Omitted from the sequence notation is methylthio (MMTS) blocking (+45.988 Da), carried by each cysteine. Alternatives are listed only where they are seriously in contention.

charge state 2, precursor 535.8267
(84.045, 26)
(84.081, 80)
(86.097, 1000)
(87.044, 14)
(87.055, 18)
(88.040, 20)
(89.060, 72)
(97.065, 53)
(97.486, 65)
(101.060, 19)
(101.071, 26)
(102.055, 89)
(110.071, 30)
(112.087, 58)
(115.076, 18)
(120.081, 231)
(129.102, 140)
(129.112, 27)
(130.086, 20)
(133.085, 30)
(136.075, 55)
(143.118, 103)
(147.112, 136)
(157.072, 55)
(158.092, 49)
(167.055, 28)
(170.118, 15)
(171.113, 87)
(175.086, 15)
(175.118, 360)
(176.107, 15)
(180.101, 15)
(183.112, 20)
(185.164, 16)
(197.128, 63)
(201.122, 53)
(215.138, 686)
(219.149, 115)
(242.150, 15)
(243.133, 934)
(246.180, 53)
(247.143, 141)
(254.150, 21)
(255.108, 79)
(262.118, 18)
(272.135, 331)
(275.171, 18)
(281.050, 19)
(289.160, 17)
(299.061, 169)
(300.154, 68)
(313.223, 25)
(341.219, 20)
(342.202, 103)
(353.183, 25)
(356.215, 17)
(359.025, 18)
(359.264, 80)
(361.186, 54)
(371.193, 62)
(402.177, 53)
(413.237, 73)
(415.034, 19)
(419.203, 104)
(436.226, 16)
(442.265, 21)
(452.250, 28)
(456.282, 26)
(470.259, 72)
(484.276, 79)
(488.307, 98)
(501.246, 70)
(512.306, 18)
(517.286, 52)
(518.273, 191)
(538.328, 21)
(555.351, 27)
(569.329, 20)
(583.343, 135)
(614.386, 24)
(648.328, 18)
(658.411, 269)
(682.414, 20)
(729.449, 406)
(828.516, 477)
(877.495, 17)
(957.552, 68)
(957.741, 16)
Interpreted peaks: 86.097 -> immonium L/I; 243.133 -> b2; 215.138 -> a2; 828.516 -> y8; 729.449 -> y7; 658.411 -> y6; 129.102 -> y1-H2O; 147.112 -> y1; 583.343 -> b6; 143.118 -> internal-VA-CO; 342.202 -> b3; 488.307 -> y4; 102.055 -> immonium E; 171.113 -> internal-VA; 359.264 -> y3; 84.081 -> immonium K-NH3; 413.237 -> b4; 470.259 -> b5; 300.154 -> internal-EVA; 957.552 -> y9; 371.193 -> internal-AGIE; 246.180 -> y2; 452.250 -> b5-H2O; 555.351 -> a6; 84.045 -> immonium E-H2O; 442.265 -> a5; 130.086 -> y1-NH3; 341.219 -> internal-VAGI; 356.215 -> internal-IEL; 242.150 -> internal-AGI
Peptide: LEVAGIELVK, 0.99
Calculated monoisotopic mass: 1069.6383 Da
Bond coverage: 9 of 9
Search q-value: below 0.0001
Protein's organism: Saccharomyces cerevisiae
Order not shown by the fragments: none

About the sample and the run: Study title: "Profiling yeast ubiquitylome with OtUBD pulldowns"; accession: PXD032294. Sample organism: Saccharomyces cerevisiae. The sample: material: whole cell lysate, affinity pulldown eluate; medium: YPD; time: mid-exponential phase. Enzymatic digestion was performed using trypsin. Instrument: Q Exactive.